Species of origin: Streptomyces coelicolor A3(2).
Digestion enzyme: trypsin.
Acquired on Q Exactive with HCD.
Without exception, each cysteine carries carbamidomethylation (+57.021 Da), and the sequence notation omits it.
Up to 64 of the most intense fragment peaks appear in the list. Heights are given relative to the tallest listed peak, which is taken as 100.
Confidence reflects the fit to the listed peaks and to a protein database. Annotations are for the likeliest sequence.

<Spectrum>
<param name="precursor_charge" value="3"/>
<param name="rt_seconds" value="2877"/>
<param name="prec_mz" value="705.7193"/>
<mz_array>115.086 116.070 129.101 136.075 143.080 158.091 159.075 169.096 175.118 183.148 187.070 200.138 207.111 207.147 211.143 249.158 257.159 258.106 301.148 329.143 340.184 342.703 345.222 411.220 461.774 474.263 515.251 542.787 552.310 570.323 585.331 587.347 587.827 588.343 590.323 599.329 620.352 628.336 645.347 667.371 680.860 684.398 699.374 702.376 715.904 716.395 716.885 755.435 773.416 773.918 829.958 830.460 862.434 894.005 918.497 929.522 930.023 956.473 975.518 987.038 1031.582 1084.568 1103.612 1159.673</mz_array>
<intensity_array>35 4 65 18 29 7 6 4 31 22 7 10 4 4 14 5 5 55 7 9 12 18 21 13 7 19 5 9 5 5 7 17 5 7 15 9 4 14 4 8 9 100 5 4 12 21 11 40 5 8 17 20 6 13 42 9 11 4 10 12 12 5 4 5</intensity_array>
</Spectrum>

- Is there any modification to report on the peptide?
  No reportable modification.

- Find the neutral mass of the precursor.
  2114.136 Da [(m/z − 1.00728) × 3].

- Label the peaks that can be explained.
  175.118 (y1), 345.222 (y3), 474.263 (y4), 587.347 (y5), 684.398 (y6), 342.703 (y6^2), 755.435 (y7), 918.497 (y8), 1031.582 (y9), 1159.673 (y10), 715.904 (y12^2), 773.416 (y13^2), 829.958 (y14^2), 894.005 (y15^2), 929.522 (y16^2), 987.038 (y17^2), 143.080 (b2), 258.106 (b3), 329.143 (b4), 570.323 (b6), 956.473 (b9), 1084.568 (b10), 542.787 (b10^2), 599.329 (b11^2), 680.860 (b12^2), 158.091 (y1-NH3), 257.159 (y2-NH3), 667.371 (y6-NH3), 552.310 (b6-H2O), 590.323 (b11-H2O^2), 115.086 (a2), 301.148 (a4), 159.075 (int. AD-CO), 169.096 (int. AP), 183.148 (int. PL-CO), 187.070 (int. AD), 200.138 (int. AK), 211.143 (int. PL), 340.184 (int. PLE), 411.220 (int. APLE), 515.251 (int. DRDK), 136.075 (Imm-Y), 773.918 (y13^2 M+1), 830.460 (y14^2 M+1), 930.023 (y16^2 M+1)

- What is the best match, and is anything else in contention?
  1. AADAKIDRDKLYAPLEAVR, 99%